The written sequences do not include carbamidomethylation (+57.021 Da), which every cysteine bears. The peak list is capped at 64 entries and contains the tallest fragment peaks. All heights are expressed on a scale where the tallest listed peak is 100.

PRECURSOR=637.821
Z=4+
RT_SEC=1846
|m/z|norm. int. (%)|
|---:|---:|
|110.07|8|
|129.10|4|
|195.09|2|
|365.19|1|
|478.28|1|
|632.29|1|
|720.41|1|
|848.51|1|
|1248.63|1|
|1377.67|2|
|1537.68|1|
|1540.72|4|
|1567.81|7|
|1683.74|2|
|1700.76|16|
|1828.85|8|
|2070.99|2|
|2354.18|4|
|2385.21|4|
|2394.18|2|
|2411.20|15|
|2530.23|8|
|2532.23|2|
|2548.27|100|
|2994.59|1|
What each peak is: 1248.63: y10, 1377.67: y11, 1540.72: y12, 1700.76: y13, 1828.85: y14, 2070.99: y16, 2354.18: y19, 2411.20: y20, 195.09: b2, 365.19: b4, 478.28: b5, 720.41: b7, 848.51: b8, 1683.74: y13-NH3, 2394.18: y20-NH3, 2548.27: prec, 110.07: immonium H
Peptide: HGGLINKKCYEMASHLRRSQY (confidence 90%)
Intensity explained: 86% | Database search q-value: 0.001 | Source protein: Profilin-1 (PFN1, P07737) | Taxon: Homo sapiens | Neutral mass: 2547.255 Da | Stretches of unproven order: G3-L4, N6-K7, M12-Y21

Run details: Organism(s): Homo sapiens. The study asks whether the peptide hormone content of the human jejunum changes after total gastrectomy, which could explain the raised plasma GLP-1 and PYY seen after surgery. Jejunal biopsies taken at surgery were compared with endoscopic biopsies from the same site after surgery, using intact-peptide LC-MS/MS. Recorded for this sample: material: jejunum biopsy tissue; extract: peptides, guanidine HCl homogenate, acetonitrile precipitation, HLB solid phase extraction, reduced and alkylated. The peptides went into the measurement without being digested by a protease. Acquired on Q Exactive.